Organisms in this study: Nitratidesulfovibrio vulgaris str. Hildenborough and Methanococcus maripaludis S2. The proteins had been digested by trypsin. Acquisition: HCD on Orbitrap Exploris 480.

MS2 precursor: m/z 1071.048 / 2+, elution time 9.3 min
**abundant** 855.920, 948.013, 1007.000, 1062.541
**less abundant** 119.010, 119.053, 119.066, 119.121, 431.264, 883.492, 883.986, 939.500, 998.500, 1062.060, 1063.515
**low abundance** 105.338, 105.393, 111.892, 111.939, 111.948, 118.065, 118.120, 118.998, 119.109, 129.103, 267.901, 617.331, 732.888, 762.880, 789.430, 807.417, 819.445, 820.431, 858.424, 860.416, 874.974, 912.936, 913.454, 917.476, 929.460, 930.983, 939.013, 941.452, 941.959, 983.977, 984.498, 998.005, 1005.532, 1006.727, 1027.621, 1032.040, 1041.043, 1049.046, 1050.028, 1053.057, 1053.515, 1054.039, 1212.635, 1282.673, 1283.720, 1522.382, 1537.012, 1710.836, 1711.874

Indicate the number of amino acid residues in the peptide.
19 residues long.

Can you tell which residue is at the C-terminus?
Lysine (K).

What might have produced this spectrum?
MDEKPTRAPVRNEADNGLK
P(correct): 99%
Other contenders: -

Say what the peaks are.
1062.541 = precursor-NH3++ | 948.013 = y(17)++ | 855.920 = b(15)++ | 1062.060 = precursor-H2O++ | 883.986 = y(16)++ isotope | 883.492 = y(16)++ | 939.500 = y(17)-NH3++ | 431.264 = y(4) | 998.500 = y(9)-H2O | 819.445 = y(15)++ | 939.013 = y(17)-H2O++ | 998.005 = b(18)++ | 874.974 = y(16)-NH3++ | 762.880 = b(13)++ | 941.959 = b(17)++ isotope | 1710.836 = b(15) | 1212.635 = y(11) | 912.936 = b(16)++ | 617.331 = y(6) | 858.424 = b(7) | 860.416 = y(8) | 129.103 = y(1)-H2O | 929.460 = b(8) | 1005.532 = y(18)++ | 941.452 = b(17)++

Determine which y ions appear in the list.
y4, y6, y8, y11, y15, y16, y17 and y18.

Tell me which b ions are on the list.
b7, b8, b13, b15, b16, b17 and b18.

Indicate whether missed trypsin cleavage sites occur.
2 (after R7 and R11).

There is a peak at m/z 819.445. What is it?
It is y(15)++ at m/z 819.445: the last 15 residues (PTRAPVRNEADNGLK), charge 2+.